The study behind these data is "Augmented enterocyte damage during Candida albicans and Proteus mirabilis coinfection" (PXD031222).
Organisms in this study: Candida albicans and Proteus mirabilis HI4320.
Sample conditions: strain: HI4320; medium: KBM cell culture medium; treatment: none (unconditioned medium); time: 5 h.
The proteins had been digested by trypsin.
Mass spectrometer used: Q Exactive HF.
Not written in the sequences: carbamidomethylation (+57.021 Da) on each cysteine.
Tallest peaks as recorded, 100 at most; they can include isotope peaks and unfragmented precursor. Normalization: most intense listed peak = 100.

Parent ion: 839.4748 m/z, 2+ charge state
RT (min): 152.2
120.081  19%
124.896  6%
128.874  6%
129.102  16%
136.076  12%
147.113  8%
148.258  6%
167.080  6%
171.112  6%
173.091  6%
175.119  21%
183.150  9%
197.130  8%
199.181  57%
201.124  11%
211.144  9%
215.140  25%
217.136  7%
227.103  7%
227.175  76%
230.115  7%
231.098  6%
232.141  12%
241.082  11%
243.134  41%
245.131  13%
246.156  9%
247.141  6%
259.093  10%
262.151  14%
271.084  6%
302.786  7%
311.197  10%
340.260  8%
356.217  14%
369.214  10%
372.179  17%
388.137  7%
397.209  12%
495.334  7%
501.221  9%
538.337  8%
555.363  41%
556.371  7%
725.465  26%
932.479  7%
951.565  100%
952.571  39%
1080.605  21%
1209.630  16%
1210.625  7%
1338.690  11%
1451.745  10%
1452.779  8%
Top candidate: LLLEEEPEGLPLIGR (prob. 99%)
Modified residues: none
Elemental formula: C76H128N18O24
Calculated monoisotopic mass: 1676.9349 Da
Error: +0.1 ppm
Explained intensity: 71%
Backbone bonds with an ion: 8 of 14
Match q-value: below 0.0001
From protein: LexA repressor (lexA, B4EYR3)
Neutral mass: 1676.935 Da
Order not fixed by the main ion series: P7-E8, G9-L10, P11-I13
Annotation: 175.119 y(1) +R | 232.141 y(2) +G | 555.363 y(5) +PLI | 725.465 y(7) +GL | 951.565 y(9) +PE | 1080.605 y(10) +E | 1338.690 y(12) +EE | 227.175 b(2) +LL | 340.260 b(3) +L | 538.337 y(5)-NH3 | 199.181 a(2) | 171.112 internal GL | 183.150 internal LP-CO | 211.144 internal LP | 215.140 internal LE-CO | 227.103 internal EP | 231.098 internal EE-CO | 241.082 internal EE-H2O | 243.134 internal LE | 259.093 internal EE | 356.217 internal LLE | 372.179 internal LEE | 388.137 internal EEE | 397.209 internal PEGL | 501.221 internal LEEE | 556.371 y(5) iso1 | 952.571 y(9) iso1